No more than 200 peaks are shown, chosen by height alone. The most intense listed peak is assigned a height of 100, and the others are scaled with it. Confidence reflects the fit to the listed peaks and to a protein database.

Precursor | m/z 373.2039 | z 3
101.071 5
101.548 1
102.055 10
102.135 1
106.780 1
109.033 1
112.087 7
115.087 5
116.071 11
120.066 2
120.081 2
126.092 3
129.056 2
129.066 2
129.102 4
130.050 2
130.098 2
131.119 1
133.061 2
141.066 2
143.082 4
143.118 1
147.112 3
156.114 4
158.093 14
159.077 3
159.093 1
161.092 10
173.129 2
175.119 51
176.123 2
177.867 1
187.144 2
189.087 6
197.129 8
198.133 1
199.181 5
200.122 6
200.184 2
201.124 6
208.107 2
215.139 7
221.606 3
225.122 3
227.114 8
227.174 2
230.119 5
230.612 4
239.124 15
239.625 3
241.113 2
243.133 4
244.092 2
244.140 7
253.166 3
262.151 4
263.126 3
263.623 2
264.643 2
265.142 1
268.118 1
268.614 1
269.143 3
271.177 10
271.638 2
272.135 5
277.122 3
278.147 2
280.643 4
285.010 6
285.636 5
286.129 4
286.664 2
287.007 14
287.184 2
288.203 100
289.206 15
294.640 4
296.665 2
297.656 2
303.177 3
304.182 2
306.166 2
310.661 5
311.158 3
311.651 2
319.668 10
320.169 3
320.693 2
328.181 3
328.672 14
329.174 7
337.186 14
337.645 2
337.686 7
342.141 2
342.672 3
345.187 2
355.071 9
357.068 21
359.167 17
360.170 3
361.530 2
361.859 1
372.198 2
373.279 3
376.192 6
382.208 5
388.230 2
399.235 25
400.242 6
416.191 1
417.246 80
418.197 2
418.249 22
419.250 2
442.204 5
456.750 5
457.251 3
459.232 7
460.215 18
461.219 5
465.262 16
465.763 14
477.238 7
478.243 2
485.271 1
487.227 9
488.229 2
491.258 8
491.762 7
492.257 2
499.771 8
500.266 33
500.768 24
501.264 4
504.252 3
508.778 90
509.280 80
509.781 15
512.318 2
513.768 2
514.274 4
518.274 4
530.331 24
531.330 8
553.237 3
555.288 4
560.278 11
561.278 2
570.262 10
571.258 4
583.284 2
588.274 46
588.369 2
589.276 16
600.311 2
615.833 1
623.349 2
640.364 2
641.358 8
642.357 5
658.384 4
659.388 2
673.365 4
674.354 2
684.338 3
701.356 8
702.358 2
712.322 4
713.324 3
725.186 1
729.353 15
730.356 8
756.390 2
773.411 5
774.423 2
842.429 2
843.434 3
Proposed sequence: TSRDQLEIR
Estimated confidence: very strong
Alternatives: -
Elemental formula: C45H80N16O17
Mass error: +1.0 ppm
Matched intensity: 69%
Protein match: Small ribosomal subunit protein uS10 (rpsJ, Q2SU26)
Organism: Burkholderia thailandensis
Measured neutral mass: 1116.590 Da
Residues whose order the peaks leave open: none
Fragment matches: Q immonium = 101.071; E immonium = 102.055; R-NH3 immonium = 112.087; y1-NH3 = 158.093; a2 = 161.092; y1 = 175.119; y1 13C = 176.123; b2 = 189.087; y3-H2O++ = 200.122; internal LE-CO = 215.139; b4-H2O++ = 221.606; internal LE-H2O = 225.122; b4++ = 230.612; internal LE = 243.133; internal DQ = 244.092; internal SR = 244.140; y2-NH3 = 271.177; internal RD = 272.135; b5-H2O++ = 285.636; b5-NH3++ = 286.129; y2 = 288.203; y2 13C = 289.206; b5++ = 294.640; y5-H2O++ = 320.693; b6-NH3++ = 342.672; b3 = 345.187; internal SRD = 359.167; internal SRD 13C = 360.170; y3-H2O = 399.235; y3-H2O 13C = 400.242; y3 = 417.246; y3 13C = 418.249; y3 13C2 = 419.250; b4-H2O = 442.204; y7-NH3++ = 456.750; y7-NH3++ 13C = 457.251; b4 = 460.215; b4 13C = 461.219; y7++ = 465.262; y7++ 13C = 465.763; internal SRDQ = 487.227; internal SRDQ 13C = 488.229; y8-H2O++ = 499.771; y8-NH3++ = 500.266; y8-NH3++ 13C = 500.768; y8++ = 508.778; y8++ 13C = 509.280; y8++ 13C2 = 509.781; y4-H2O = 512.318; y4 = 530.331; y4 13C = 531.330; a5 = 560.278; a5 13C = 561.278; b5-H2O = 570.262; b5 = 588.274; b5 13C = 589.276; y5-NH3 = 641.358; y5-NH3 13C = 642.357; y5 = 658.384; y5 13C = 659.388; a6 = 673.365; b6-NH3 = 684.338; b6 = 701.356; b6 13C = 702.358; y6-NH3 = 756.390; y6 = 773.411

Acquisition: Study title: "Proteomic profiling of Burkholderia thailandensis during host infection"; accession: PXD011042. The study covers Homo sapiens and Burkholderia thailandensis. The study applies BONCAT labelling (azidonorleucine incorporated through an engineered methionyl-tRNA synthetase, then biotin click chemistry and streptavidin enrichment) to Burkholderia thailandensis. It profiles the bacterial proteome during infection of A549 human lung epithelial cells and compares it with bacterial monoculture in LB. Input lysates and enriched eluates were analysed, with three biological replicates per condition for the quantitative comparison. The sample: extract: total lysate (input); fraction: gel band 10. The proteins were cleaved with trypsin. Acquisition was done on Q Exactive.